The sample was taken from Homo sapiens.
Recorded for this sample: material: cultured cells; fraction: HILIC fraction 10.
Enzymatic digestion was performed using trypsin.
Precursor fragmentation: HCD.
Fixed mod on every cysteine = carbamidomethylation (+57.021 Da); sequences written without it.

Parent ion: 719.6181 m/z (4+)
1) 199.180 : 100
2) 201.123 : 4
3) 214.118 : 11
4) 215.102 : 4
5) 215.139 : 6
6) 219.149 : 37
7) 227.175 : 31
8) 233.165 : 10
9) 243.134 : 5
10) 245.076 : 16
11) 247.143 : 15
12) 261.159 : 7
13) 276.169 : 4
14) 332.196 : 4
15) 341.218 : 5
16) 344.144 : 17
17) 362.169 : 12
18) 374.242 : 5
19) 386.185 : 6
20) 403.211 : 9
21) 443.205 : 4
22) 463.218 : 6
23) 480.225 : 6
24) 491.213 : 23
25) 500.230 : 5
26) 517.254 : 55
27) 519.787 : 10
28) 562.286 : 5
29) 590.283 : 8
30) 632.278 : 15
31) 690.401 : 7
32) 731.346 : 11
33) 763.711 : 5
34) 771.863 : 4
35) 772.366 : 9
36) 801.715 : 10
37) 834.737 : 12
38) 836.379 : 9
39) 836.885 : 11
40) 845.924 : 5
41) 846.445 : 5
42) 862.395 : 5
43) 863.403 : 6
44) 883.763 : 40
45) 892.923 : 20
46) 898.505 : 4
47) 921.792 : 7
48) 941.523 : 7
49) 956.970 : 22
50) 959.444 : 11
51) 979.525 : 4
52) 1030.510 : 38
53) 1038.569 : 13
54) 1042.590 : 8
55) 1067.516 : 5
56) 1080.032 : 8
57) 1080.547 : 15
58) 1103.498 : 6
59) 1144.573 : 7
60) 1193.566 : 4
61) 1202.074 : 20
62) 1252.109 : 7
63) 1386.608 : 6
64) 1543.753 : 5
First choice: IIFVDEVFKIERPGEGSPMVDNPMR, probability 99%
Mods: none | Formula: C128H203N33O38S2 | Precursor mass error: +0.9 ppm | Share of listed intensity explained: 79% | Bond coverage: 18 of 24 | Observed mass: 2874.443 Da | Stretches of unproven order: P13-E15, G16-S17, P23-R25
Peak identities:
y3	403.211
y4	517.254
y5	632.278
y6	731.346
y7	862.395
y8	959.444
y8^2	480.225
y10	1103.498
y13	1386.608
y14^2	771.863
y15^2	836.379
y16^2	892.923
y17^2	956.970
y18^2	1030.510
y19^2	1080.032
y20^2	1144.573
y21^2	1202.074
y21^3	801.715
y22^3	834.737
y23^3	883.763
b2	227.175
b3	374.242
y3-17	386.185
y4-17	500.230
y21-17^2	1193.566
a2	199.180
int VD	215.102
int IE-28	215.139
int FV-28	219.149
int IF-28	233.165
int IE	243.134
int DE	245.076
int FV	247.143
int IF	261.159
int FK	276.169
int VDE	344.144
int FVD	362.169
int FVDE	491.213
y15^2+i	836.885